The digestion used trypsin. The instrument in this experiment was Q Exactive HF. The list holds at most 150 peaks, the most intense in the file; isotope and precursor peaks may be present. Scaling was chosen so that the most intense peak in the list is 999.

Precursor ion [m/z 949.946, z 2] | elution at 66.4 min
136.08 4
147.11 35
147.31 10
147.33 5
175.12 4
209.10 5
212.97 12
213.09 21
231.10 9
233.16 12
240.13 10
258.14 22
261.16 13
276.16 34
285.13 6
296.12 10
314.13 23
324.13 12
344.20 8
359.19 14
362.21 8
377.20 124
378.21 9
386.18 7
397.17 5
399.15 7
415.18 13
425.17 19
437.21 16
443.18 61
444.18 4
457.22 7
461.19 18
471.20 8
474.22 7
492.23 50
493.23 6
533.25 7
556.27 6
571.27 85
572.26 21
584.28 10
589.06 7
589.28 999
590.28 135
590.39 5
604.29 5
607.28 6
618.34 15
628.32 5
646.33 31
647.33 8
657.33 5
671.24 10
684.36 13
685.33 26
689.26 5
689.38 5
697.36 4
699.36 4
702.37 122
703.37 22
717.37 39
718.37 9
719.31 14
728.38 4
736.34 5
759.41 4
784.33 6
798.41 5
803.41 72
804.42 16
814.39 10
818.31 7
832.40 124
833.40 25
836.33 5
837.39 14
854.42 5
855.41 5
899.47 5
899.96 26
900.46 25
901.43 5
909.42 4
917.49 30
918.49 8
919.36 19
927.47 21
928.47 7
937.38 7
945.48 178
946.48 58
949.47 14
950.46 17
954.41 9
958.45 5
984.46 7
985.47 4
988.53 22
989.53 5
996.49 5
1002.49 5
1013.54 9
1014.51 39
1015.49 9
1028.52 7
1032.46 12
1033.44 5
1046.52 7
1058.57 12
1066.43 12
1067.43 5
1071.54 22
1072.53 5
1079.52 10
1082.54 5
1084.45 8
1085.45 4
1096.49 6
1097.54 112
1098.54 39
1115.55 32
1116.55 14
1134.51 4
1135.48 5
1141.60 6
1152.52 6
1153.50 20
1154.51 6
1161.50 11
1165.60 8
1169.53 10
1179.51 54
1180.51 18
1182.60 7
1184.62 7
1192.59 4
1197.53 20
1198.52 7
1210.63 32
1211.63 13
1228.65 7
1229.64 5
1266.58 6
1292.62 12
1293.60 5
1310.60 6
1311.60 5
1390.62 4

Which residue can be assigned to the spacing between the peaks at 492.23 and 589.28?
The gap comes to 97.05. The residue that fits is proline (P), residue mass 97.05.

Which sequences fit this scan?
LFTFHADIC[+47.9847]TLPDTEK [fairly high, 90%]

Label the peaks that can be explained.
147.11 → y1
209.10 → internal HA
213.09 → internal PD
231.10 → internal TE
233.16 → a2
258.14 → y2-18
261.16 → b2
276.16 → y2
285.13 → internal FH
296.12 → internal PDT-18
314.13 → internal PDT
324.13 → internal HAD
344.20 → b3-18
359.19 → y3-18
362.21 → b3
377.20 → y3
378.21 → y3+i
386.18 → internal TFH
437.21 → internal HADI
443.18 → internal PDTE
444.18 → internal PDTE+i
457.22 → internal TFHA
471.20 → internal FHAD
474.22 → y4-18
492.23 → y4
493.23 → y4+i
533.25 → internal FTFH
571.27 → y5-18
572.26 → y5-17
589.28 → y5
590.28 → y5+i
618.34 → a5
628.32 → b5-18
646.33 → b5
647.33 → b5+i
684.36 → y6-18
685.33 → y6-17
689.38 → a6
699.36 → b6-18
702.37 → y6
703.37 → y6+i
717.37 → b6
718.37 → b6+i
803.41 → y7
804.42 → y7+i
814.39 → b7-18
832.40 → b7
833.40 → b7+i
917.49 → a8
918.49 → a8+i
927.47 → b8-18
928.47 → b8-18+i
937.38 → y8-17
945.48 → b8
946.48 → b8+i
954.41 → y8
1169.53 → a10
1179.51 → b10-18
1180.51 → b10-18+i
1197.53 → b10
1310.60 → b11
1311.60 → b11+i
1390.62 → y12

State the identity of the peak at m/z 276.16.
Peak at m/z 276.16, assigned y2: the last 2 residues (EK), charge 1+.

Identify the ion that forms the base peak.
That peak, m/z 589.28, is y5: the last 5 residues (PDTEK), charge 1+.